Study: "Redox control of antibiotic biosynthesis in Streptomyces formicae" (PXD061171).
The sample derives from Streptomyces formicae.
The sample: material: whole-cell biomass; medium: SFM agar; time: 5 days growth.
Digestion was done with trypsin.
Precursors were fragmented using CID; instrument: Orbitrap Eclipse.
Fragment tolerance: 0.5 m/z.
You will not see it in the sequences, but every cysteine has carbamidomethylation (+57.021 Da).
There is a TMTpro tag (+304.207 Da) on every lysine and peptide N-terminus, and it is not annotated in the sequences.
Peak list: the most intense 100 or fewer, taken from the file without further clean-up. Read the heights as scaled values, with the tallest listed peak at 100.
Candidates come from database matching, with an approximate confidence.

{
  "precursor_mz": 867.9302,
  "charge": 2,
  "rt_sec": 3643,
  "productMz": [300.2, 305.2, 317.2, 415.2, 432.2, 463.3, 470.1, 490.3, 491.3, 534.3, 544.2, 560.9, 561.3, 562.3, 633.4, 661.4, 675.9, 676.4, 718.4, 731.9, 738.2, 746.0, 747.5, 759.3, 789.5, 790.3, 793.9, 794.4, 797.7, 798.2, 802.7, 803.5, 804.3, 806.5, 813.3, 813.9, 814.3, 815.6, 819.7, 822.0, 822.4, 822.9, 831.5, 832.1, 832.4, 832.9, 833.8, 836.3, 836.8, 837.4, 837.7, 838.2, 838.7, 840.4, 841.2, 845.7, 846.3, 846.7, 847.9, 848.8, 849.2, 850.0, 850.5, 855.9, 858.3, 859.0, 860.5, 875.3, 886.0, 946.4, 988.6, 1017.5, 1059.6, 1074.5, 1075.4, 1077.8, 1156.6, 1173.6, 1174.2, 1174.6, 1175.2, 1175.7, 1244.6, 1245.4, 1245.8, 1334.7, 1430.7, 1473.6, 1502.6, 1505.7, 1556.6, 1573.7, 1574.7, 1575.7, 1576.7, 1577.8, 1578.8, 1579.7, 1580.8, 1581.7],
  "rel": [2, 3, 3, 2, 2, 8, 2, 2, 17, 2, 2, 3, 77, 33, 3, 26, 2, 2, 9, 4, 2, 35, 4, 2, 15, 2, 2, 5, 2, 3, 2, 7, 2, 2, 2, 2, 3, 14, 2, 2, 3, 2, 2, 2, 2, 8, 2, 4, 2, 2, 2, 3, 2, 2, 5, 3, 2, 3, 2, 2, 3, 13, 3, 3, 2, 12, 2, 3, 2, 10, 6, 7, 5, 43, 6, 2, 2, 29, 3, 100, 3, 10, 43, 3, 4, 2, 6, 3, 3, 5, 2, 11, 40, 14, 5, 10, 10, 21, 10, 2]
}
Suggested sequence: WAVGAAQADCRPE [99%]
Modifications: only the fixed ones | Molecular formula: C68[13C]7H116N20[15N]2O23S | Calculated monoisotopic mass: 1733.8480 Da | Backbone bonds with an ion: 11 of 12 | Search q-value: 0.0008 | Protein match: Cytochrome (KY5_6932, A0A291QJF7) | Position in protein: 251-263 | Neutral mass: 1733.846 Da | Order taken from the database: P12-E13
Fragment assignments:
1174.6 b_9
561.3 y_4
1244.6 y_12
1074.5 y_10
746.0 b_11(2+)
1173.6 y_11
661.4 b_3
491.3 b_1
789.5 b_5
859.0 precursor-H2O(2+)
946.4 y_8
718.4 b_4
463.3 a_1
1017.5 y_9
988.6 b_7
1075.4 y_10 isotope
1059.6 b_8
747.5 y_6
633.4 a_3
1473.6 b_11-NH3
875.3 y_7
1334.7 b_10
860.5 b_6
1156.6 b_9-H2O
790.3 b_5 isotope